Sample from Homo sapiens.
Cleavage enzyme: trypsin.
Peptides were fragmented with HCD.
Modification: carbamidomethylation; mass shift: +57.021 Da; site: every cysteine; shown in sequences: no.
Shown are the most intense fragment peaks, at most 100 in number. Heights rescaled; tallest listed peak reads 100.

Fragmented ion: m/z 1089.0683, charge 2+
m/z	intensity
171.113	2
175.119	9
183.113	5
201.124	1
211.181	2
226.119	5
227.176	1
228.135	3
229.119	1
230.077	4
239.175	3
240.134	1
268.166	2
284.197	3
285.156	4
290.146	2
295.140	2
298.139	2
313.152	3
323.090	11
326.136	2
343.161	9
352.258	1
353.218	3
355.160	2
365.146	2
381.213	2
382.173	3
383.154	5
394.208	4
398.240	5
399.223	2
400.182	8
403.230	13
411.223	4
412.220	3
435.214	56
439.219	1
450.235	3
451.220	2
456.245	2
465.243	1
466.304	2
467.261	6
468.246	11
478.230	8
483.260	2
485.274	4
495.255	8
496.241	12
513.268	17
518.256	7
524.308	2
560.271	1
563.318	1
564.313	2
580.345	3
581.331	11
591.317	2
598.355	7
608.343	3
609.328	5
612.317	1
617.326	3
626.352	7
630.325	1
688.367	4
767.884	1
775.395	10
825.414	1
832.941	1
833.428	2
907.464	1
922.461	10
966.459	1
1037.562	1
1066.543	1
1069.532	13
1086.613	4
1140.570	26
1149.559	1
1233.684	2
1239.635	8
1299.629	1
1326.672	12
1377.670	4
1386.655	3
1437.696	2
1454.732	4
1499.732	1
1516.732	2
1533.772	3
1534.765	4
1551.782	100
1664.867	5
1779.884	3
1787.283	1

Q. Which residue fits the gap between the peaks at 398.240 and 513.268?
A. Observed difference: 115.028. Matching residue: aspartate (D). Residue mass: 115.027.

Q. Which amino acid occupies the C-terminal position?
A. Arginine, written R.

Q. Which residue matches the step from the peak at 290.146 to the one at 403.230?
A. The distance between the peaks is 113.084, which fits the residue mass of leucine or isoleucine (L/I), 113.084.

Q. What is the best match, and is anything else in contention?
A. LGLNDLPQSVAFFSAVDIDR - near certain

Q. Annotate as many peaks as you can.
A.
1551.782 → y14+
1140.570 → y10+
513.268 → b5+
1069.532 → y9+
403.230 → y3+
1326.672 → y12+
496.241 → b5-NH3+
922.461 → y8+
775.395 → y7+
343.161 → LND internal
175.119 → y1+
495.255 → b5-H2O+
400.182 → GLND internal
1239.635 → y11+
518.256 → y4+
626.352 → b6+
598.355 → a6+
1664.867 → y15+
398.240 → b4+
609.328 → b6-NH3+
226.119 → PQ internal
1454.732 → y13+
485.274 → a5+
1534.765 → y14-NH3+
285.156 → GLN internal
688.367 → y6+
230.077 → ND internal
1779.884 → y16+
284.197 → b3+
313.152 → PQS internal
1533.772 → y14-H2O+
617.326 → y5+
412.220 → PQSV internal
608.343 → b6-H2O+
228.135 → LN internal
290.146 → y2+
1437.696 → y13-NH3+
399.223 → AVDI internal
295.140 → PQS-H2O internal
483.260 → PQSVA internal
171.113 → b2+
381.213 → b4-NH3+
456.245 → LNDL internal
229.119 → DL internal
1037.562 → b10+
630.325 → PQSVAF internal
832.941 → y15++
767.884 → y14-NH3++
201.124 → DL-CO internal

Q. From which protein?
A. DNA polymerase subunit gamma-1 (POLG, P54098), residues 1168 to 1187.